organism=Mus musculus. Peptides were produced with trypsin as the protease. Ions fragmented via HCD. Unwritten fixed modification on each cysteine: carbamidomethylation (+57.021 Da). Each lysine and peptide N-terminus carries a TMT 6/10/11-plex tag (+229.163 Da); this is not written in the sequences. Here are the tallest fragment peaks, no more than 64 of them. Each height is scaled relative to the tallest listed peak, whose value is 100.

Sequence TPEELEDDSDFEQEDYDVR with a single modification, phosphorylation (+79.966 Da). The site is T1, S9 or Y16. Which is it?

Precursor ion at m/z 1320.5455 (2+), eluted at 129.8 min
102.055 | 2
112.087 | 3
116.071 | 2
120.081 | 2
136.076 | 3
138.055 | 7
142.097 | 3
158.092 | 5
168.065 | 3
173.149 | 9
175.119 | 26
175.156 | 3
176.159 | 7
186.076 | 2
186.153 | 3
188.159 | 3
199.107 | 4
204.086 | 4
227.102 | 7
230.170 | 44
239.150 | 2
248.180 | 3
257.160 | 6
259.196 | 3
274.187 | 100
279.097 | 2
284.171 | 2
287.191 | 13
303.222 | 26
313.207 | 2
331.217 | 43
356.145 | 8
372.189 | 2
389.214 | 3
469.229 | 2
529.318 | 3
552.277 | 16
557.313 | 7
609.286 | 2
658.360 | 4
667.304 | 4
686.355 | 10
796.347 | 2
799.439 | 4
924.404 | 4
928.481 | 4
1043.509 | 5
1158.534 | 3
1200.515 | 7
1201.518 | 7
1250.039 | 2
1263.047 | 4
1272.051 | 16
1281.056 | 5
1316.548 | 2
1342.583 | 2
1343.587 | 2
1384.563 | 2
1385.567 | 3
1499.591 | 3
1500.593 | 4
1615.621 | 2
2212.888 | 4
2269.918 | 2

Take y4 at 552.277, y5 at 667.304 and y9 at 1200.515: this evidence fits S9 and not Y16. Compatible with b1 at 331.217, b3 at 557.313 and b4 at 686.355: S9. Not compatible: T1. Site = S9; peptide = TPEELEDDS(+79.97)DFEQEDYDVR.

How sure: 0.99
Interpreted peaks: 102.055 imm(E) | 112.087 imm(R-NH3) | 120.081 imm(F) | 136.076 imm(Y) | 158.092 y1-NH3 | 175.119 y1 | 199.107 internal PE-CO | 227.102 internal PE | 230.170 intact tag | 257.160 y2-NH3 | 274.187 y2 | 279.097 internal DY | 303.222 a1 | 331.217 b1 | 356.145 internal PEE | 372.189 y3-NH3 | 389.214 y3 | 469.229 internal PEEL | 529.318 a3 | 552.277 y4 | 557.313 b3 | 658.360 a4 | 667.304 y5 | 686.355 b4 | 796.347 y6 | 799.439 b5 | 924.404 y7 | 928.481 b6 | 1043.509 b7 | 1158.534 b8 | 1200.515 y9 | 1201.518 y9 iso1 | 1342.583 b10-H3PO4 | 1343.587 b10-H3PO4 iso1 | 1384.563 y11-H3PO4 | 1385.567 y11-H3PO4 iso1 | 1499.591 y12-H3PO4 | 1500.593 y12-H3PO4 iso1